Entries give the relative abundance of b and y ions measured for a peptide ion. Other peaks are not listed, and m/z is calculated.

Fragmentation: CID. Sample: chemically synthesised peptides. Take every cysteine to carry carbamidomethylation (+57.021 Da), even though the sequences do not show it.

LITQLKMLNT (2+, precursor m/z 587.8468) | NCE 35
```text
941.585,1000 b8+
948.518,870 y8+
569.366,750 b5+
474.763,630 y8++
528.318,570 b9++
606.328,480 y5+
719.412,310 y6+
227.175,270 b2+
234.108,220 y2+
456.282,190 b4+
828.501,180 b7+
847.471,170 y7+
471.296,160 b8++
697.461,130 b6+
478.233,120 y4+
328.223,110 b3+
1055.628,110 b9+
347.193,40 y3+
531.305,20 y9++
360.210,10 y6++
```

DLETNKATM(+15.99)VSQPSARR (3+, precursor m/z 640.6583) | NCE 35
```text
781.907,1000 y14++
846.428,894 y15++
731.383,474 y13++
610.314,368 y11++
674.362,316 y12++
201.632,263 y3++
574.796,263 y10++
586.342,210 y5+
229.118,158 b2+
358.161,105 b3+
772.384,105 b7+
873.431,105 b8+
293.675,53 y5++
401.220,53 y7++
```

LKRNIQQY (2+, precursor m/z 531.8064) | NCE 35
```text
475.264,1000 y7++
753.473,633 b6+
441.269,300 b7++
377.240,233 b6++
182.081,167 y1+
310.140,167 y2+
625.414,167 b5+
665.325,133 y5+
881.532,133 b7+
398.287,67 b3+
949.521,67 y7+
242.186,33 b2+
512.330,33 b4+
```

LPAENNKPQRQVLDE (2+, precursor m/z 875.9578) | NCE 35
```text
802.431,1000 b14++
984.511,750 y8+
744.918,460 b13++
688.376,440 b12++
767.405,280 b7+
819.416,180 y14++
735.371,140 y12++
770.889,120 y13++
639.310,110 b6+
759.400,80 y6+
1112.606,80 y9+
1148.617,60 b10+
1340.692,60 y11+
638.841,50 b11++
1226.649,50 y10+
411.224,40 b4+
525.267,40 b5+
670.849,40 y11++
992.516,40 b9+
1469.734,30 y12+
1540.771,30 y13+
574.812,20 b10++
1276.676,20 b11+
1375.744,20 b12+
556.807,10 y9++
603.298,10 y5+
887.458,10 y7+
```

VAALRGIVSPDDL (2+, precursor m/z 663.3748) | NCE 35
```text
546.241,1000 y5+
780.509,1000 b8+
867.541,490 b9+
459.209,380 y4+
597.828,260 b12++
681.441,200 b7+
645.309,190 y6+
815.415,90 y8+
511.335,70 b5+
578.322,60 y11++
613.841,50 y12++
568.357,30 b6+
1079.621,30 b11+
540.314,20 b11++
971.516,20 y9+
1084.600,20 y10+
1155.637,20 y11+
482.801,10 b10++
```

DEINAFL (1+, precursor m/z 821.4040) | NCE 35
```text
690.309,1000 b6+
543.241,490 b5+
577.334,90 y5+
706.377,40 y6+
358.161,30 b3+
464.250,30 y4+
472.204,30 b4+
```

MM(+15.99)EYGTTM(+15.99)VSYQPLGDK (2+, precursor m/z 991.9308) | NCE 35
```text
907.452,1000 y8+
529.298,800 y5+
1454.564,620 b12+
1412.673,480 y13+
1254.604,360 y11+
1006.520,330 y9+
1076.410,330 b9+
1575.736,320 y14+
657.357,280 y6+
820.420,270 y7+
1153.556,270 y10+
408.126,180 b3+
1326.505,180 b11+
1355.651,170 y12+
1664.700,160 b14+
852.893,140 y15++
977.341,120 b8+
571.189,110 b4+
788.372,90 y14++
1163.442,90 b10+
729.258,80 b6+
830.306,70 b7+
319.161,60 y3+
1704.779,60 y15+
432.245,40 y4+
628.211,40 b5+
1836.749,40 b16+
706.840,30 y13++
1721.722,30 b15+
678.329,20 y12++
454.230,10 y8++
1551.616,10 b13+
```